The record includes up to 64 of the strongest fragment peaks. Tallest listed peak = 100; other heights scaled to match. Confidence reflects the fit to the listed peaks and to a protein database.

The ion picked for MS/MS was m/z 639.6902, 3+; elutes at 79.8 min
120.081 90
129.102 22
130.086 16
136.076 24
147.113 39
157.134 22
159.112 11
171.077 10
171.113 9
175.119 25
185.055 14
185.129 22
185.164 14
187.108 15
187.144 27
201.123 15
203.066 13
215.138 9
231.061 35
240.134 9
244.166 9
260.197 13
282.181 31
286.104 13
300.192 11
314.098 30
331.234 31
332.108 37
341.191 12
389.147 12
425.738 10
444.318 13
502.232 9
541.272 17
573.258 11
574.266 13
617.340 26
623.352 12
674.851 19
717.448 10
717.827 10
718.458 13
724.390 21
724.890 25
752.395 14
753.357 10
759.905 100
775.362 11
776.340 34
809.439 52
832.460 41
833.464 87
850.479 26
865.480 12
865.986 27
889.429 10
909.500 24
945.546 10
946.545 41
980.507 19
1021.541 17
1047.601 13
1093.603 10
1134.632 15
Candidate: VSLVAVDNAVYLLNRDR (prob. 99%)
Mods: none
Chemical formula: C84H141N25O26
Intensity explained: 29%
Backbone bonds with an ion: 8 of 16
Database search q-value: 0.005
Source protein: Complement component c3b, tandem duplicate 1 (LOC127354096, A0A8C4GSL5)
Taxon: Dicentrarchus labrax
Measured neutral mass: 1916.049 Da
Order taken from the database: N8-D16
Ion assignments: 175.119 [y1], 617.340 [y10^2+], 674.851 [y11^2+], 724.390 [y12^2+], 759.905 [y13^2+], 809.439 [y14^2+], 865.986 [y15^2+], 909.500 [y16^2+], 187.108 [b2], 300.192 [b3], 282.181 [b3-18], 159.112 [a2], 136.076 [immonium Y], 724.890 [y12^2+ 13C]
Probable second peptide in the scan: DNTIDC(cam)IIAIK (2+), giving 147.113 [y1], 260.197 [y2], 331.234 [y3], 444.318 [y4], 832.460 [y7], 945.546 [y8]

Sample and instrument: Species sampled: Dicentrarchus labrax. Recorded for this sample: material: blood serum. Digestion protease: trypsin. Instrument used: Orbitrap Exploris 480.